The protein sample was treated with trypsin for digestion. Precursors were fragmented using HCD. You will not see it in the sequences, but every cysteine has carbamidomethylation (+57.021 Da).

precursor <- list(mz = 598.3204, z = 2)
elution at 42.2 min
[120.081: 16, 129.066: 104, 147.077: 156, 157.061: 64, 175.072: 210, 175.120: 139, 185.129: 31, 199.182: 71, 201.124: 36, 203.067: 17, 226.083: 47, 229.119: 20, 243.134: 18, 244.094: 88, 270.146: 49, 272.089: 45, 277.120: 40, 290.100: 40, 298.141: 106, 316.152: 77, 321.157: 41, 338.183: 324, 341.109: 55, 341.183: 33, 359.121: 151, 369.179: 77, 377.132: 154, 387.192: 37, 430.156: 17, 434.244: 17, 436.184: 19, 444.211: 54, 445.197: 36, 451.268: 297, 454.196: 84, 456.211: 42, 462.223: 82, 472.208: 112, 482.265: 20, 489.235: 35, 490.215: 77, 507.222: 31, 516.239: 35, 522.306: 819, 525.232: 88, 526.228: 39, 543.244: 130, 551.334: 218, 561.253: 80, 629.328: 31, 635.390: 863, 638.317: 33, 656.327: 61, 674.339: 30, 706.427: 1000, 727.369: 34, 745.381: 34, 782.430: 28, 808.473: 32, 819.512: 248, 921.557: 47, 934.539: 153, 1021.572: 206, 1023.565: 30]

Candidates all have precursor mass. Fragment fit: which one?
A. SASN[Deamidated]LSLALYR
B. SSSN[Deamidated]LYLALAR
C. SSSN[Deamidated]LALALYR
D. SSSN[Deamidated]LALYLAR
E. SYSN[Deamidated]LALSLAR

Answer C: SSSN[Deamidated]LALALYR. Matching b and y ions: 8 for A, 8 for B, 15 for C, 12 for D and 1 for E.

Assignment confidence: 0.99
Peaks accounted for:
147.08	a2
157.06	b2-H2O
175.07	b2
175.12	y1
185.13	LA internal
201.12	N[Deamidated]L-CO internal
203.07	SN[Deamidated] internal
229.12	N[Deamidated]L internal
244.09	b3-H2O
272.09	SSN[Deamidated]-H2O internal
290.10	SSN[Deamidated] internal
298.14	SN[Deamidated]L-H2O internal
316.15	SN[Deamidated]L internal
321.16	y2-NH3
338.18	y2
359.12	b4-H2O
377.13	b4
387.19	SN[Deamidated]LA internal
434.24	y3-NH3
451.27	y3
462.22	a5
472.21	b5-H2O
490.22	b5
522.31	y4
543.24	b6-H2O
561.25	b6
635.39	y5
656.33	b7-H2O
674.34	b7
706.43	y6
727.37	b8-H2O
745.38	b8
819.51	y7
934.54	y8
1021.57	y9